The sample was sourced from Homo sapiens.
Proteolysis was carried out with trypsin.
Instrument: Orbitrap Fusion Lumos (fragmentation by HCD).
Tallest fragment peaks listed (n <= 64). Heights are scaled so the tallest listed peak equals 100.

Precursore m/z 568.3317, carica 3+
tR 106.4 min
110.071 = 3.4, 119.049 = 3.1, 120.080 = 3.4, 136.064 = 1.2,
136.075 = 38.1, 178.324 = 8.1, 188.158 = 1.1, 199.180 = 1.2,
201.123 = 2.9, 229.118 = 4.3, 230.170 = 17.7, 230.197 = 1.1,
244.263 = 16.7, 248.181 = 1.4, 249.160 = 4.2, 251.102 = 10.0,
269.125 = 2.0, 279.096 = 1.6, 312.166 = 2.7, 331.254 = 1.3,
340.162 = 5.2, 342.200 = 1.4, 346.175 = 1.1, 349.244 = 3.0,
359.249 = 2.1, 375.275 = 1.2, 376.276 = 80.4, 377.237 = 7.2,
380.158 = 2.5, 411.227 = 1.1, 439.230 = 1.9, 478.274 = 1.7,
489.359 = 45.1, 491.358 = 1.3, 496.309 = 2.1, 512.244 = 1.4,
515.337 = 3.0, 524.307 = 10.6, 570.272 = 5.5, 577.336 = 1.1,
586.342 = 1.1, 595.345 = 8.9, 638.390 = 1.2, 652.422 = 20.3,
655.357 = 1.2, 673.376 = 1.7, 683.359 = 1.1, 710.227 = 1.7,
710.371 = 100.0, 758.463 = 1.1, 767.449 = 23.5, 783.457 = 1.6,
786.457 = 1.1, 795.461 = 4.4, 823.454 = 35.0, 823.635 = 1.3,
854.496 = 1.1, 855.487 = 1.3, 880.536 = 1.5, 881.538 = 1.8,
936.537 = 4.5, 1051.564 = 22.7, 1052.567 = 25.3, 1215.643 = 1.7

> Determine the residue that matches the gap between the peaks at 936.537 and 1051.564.
The spacing comes out at 115.027. That corresponds to aspartate (D), residue mass 115.027.

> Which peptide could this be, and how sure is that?
(tmt)-FFADLLDYIK(tmt)
Posterior probability: 99%

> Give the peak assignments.
y1 at 376.276; y2 at 489.359; y3 at 652.422; y4 at 767.449; y5 at 880.536; b1 at 377.237; b2 at 524.307; b3 at 595.345; b4 at 710.371; b5 at 823.454; b6 at 936.537; b7 at 1051.564; y1-NH3 at 359.249; b3-H2O at 577.336; a1 at 349.244; a2 at 496.309; a5 at 795.461; DL-CO internal at 201.123; DL internal at 229.118; DY-CO internal at 251.102; DY internal at 279.096; DLL internal at 342.200; immonium F at 120.080; immonium Y at 136.075; intact tag at 230.170; b7 iso1 at 1052.567

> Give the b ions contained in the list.
b1, b2, b3, b4, b5, b6 and b7.